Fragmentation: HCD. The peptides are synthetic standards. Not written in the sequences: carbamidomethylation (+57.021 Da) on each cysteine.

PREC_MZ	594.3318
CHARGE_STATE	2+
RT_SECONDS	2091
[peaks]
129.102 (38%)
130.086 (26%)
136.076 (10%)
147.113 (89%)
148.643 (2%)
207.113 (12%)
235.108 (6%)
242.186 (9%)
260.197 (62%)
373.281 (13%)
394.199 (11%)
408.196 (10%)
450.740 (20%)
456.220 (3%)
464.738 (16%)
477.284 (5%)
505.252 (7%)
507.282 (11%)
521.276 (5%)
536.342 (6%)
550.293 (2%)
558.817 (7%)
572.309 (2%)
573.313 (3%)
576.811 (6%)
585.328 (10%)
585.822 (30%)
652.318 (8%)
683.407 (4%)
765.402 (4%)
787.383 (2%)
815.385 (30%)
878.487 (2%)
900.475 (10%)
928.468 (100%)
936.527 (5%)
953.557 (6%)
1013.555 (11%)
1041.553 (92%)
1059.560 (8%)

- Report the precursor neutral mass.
  Applying (m/z − 1.00728) × 2 yields 1186.649 Da.

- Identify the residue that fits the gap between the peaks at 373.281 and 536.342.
  A gap of 163.061 fits tyrosine (Y), residue mass 163.063.

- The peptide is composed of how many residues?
  It has 9 residues.

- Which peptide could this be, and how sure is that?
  {"AYNRFYLLK": 0.99}

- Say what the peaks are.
  y1 (147.113) | y2 (260.197) | y3 (373.281) | y4 (536.342) | y5 (683.407) | y7 (953.557) | y7²⁺ (477.284) | y8²⁺ (558.817) | b2 (235.108) | b4 (505.252) | b5 (652.318) | b6 (815.385) | b6²⁺ (408.196) | b7 (928.468) | b7²⁺ (464.738) | b8 (1041.553) | b8²⁺ (521.276) | y1-H2O (129.102) | y1-NH3 (130.086) | y2-H2O (242.186) | y7-NH3 (936.527) | b7-NH3²⁺ (456.220) | a2 (207.113) | a7 (900.475) | a8 (1013.555) | precursor-H2O²⁺ (585.328) | precursor-NH3²⁺ (585.822) | imm(Y) (136.076)

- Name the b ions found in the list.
  b2, b4, b5, b6, b7 and b8.

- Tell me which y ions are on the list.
  y1, y2, y3, y4, y5, y7 and y8.